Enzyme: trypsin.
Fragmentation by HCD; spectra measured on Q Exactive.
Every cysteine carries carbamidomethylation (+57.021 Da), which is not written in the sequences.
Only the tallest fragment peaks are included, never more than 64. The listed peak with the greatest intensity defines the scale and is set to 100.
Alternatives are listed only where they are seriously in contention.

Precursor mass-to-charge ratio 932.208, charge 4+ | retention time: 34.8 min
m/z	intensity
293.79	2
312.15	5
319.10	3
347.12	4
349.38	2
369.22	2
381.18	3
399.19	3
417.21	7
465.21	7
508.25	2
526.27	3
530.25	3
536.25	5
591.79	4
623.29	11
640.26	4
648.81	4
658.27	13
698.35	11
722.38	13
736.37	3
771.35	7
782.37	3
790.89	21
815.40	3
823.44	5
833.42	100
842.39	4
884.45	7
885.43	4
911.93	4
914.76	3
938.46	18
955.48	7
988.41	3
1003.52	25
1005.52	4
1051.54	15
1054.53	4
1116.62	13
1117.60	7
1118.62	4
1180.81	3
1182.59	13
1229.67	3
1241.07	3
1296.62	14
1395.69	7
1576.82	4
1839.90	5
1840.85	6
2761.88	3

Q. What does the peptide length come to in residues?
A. 36 residues long.

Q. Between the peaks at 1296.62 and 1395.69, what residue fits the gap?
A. The step is 99.07; valine (V) has residue mass 99.07 and matches it.

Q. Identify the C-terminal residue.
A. Residue: lysine (K).

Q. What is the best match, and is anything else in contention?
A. RYSTTITDLMNVNAMGAPDVSSGDILAVPLSACASK (confidence 99%)

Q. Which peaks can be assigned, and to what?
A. internal PDV 312.15, internal SSGD 347.12, internal PLSA 369.22, internal PDVS 399.19, y8++ 417.21, y4 465.21, b4 508.25, b9++ 526.27, y5 536.25, b10++ 591.79, y6 623.29, b11++ 648.81, b12++ 698.35, b6 722.38, y7 736.37, b14-NH3++ 782.37, b14++ 790.89, y8-H2O 815.40, b7 823.44, y8 833.42, b17-NH3++ 911.93, b8 938.46, y10 1003.52, b9 1051.54, y11 1116.62, b10 1182.59, y12 1229.67, b11 1296.62, b12 1395.69, b17 1839.90

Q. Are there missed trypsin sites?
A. 1 missed, following R1.

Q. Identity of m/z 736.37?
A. The ion observed at m/z 736.37 is y7. It represents the last 7 residues (LSACASK), charge 1+.